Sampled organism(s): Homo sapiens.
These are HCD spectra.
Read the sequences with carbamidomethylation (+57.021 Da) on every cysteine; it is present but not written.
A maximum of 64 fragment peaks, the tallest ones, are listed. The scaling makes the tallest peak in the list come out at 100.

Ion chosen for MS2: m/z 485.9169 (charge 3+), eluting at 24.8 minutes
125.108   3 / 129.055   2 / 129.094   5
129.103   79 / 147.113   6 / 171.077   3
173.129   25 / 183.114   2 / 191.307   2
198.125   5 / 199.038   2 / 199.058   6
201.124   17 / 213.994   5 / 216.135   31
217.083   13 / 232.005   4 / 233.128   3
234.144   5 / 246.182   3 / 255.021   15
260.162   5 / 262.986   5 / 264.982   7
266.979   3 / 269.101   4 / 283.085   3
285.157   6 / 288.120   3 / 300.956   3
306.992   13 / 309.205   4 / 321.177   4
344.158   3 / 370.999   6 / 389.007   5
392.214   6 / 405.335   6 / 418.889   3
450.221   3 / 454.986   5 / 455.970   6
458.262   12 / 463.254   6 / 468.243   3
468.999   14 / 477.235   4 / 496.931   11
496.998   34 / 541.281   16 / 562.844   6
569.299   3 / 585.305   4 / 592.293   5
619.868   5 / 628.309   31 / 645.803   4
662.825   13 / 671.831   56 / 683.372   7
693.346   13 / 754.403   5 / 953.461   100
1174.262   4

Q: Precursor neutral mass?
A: M = (m/z − 1.00728) × 3 = 1454.729 Da.

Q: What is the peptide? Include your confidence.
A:
1) LSSSKPYTEAASSK, 0.99

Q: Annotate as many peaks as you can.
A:
- y1-H2O, 129.10
- y1, 147.11
- a2, 173.13
- b2-H2O, 183.11
- b2, 201.12
- y2-H2O, 216.14
- y2, 234.14
- a3, 260.16
- y3, 321.18
- y4, 392.21
- y5, 463.25
- y9++, 477.24
- y10++, 541.28
- y6, 592.29
- y12++, 628.31
- y13-H2O++, 662.83
- y13++, 671.83
- y7, 693.35
- y9, 953.46

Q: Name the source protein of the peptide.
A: Unhealthy ribosome biogenesis protein 2 homolog (URB2, Q14146), residues 1030 to 1043.

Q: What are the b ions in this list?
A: b2.

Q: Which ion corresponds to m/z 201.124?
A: It is b2 at m/z 201.124: the first 2 residues (LS), charge 1+.

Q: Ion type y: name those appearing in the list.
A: y1, y2, y3, y4, y5, y6, y7, y9, y10, y12 and y13.